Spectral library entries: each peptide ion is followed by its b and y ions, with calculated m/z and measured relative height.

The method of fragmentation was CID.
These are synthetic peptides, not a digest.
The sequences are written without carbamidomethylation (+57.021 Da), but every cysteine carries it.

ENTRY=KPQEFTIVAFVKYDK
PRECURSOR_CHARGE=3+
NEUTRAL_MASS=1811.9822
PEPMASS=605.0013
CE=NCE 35
mass/charge & rel_int & assignment \\
213.105 & 5 & y3++ \\
226.155 & 42 & b2 \\
242.132 & 4 & b4++ \\
262.140 & 22 & y2 \\
277.153 & 4 & y4++ \\
326.687 & 41 & y5++ \\
354.214 & 17 & b3 \\
366.190 & 24 & b6++ \\
400.221 & 256 & y6++ \\
422.732 & 34 & b7++ \\
425.203 & 190 & y3 \\
435.740 & 305 & y7++ \\
472.266 & 84 & b8++ \\
483.256 & 42 & b4 \\
485.274 & 230 & y8++ \\
507.785 & 71 & b9++ \\
541.816 & 31 & y9++ \\
553.298 & 227 & y4 \\
581.319 & 53 & b10++ \\
592.340 & 40 & y10++ \\
630.325 & 44 & b5 \\
652.366 & 323 & y5 \\
665.874 & 51 & y11++ \\
694.900 & 27 & b12++ \\
730.395 & 83 & y12++ \\
731.372 & 296 & b6 \\
776.432 & 82 & b13++ \\
794.424 & 142 & y13++ \\
799.435 & 674 & y6 \\
833.946 & 614 & b14++ \\
842.951 & 885 & y14++ \\
844.456 & 999 & b7 \\
870.472 & 704 & y7 \\
943.525 & 199 & b8 \\
969.540 & 221 & y8 \\
1014.562 & 148 & b9 \\
1082.625 & 21 & y9 \\
1161.630 & 46 & b10 \\
1183.672 & 9 & y10 \\
1260.699 & 54 & b11 \\
1330.741 & 8 & y11 \\
1459.783 & 9 & y12 \\

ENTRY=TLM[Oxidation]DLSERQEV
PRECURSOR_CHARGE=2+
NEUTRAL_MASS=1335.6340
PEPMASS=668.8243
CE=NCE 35
mass/charge & rel_int & assignment \\
215.139 & 23 & b2 \\
247.129 & 16 & y2 \\
330.669 & 1 & y5++ \\
362.174 & 25 & b3 \\
374.185 & 2 & y6++ \\
375.187 & 24 & y3 \\
477.201 & 47 & b4 \\
481.734 & 10 & b8++ \\
488.241 & 1 & y8++ \\
531.289 & 114 & y4 \\
545.763 & 85 & b9++ \\
561.758 & 337 & y9++ \\
590.285 & 109 & b5 \\
610.285 & 999 & b10++ \\
618.300 & 19 & y10++ \\
660.331 & 209 & y5 \\
677.317 & 16 & b6 \\
747.363 & 290 & y6 \\
806.360 & 25 & b7 \\
860.447 & 66 & y7 \\
962.461 & 97 & b8 \\
975.474 & 138 & y8 \\
1090.520 & 116 & b9 \\
1122.510 & 100 & y9 \\
1219.562 & 8 & b10 \\

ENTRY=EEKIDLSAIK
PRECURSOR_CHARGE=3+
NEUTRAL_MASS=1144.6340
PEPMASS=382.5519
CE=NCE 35
mass/charge & rel_int & assignment \\
147.113 & 90 & y1 \\
166.121 & 26 & y3++ \\
194.097 & 3 & b3++ \\
209.637 & 341 & y4++ \\
250.639 & 967 & b4++ \\
259.092 & 36 & b2 \\
260.197 & 250 & y2 \\
266.179 & 240 & y5++ \\
308.153 & 5 & b5++ \\
323.692 & 999 & y6++ \\
331.234 & 504 & y3 \\
387.187 & 12 & b3 \\
408.211 & 23 & b7++ \\
418.266 & 940 & y4 \\
443.729 & 79 & b8++ \\
444.282 & 58 & y8++ \\
500.271 & 458 & b4 \\
508.803 & 131 & y9++ \\
531.350 & 208 & y5 \\
615.298 & 7 & b5 \\
646.377 & 217 & y6 \\
759.461 & 2 & y7 \\
886.452 & 6 & b8 \\
887.556 & 7 & y8 \\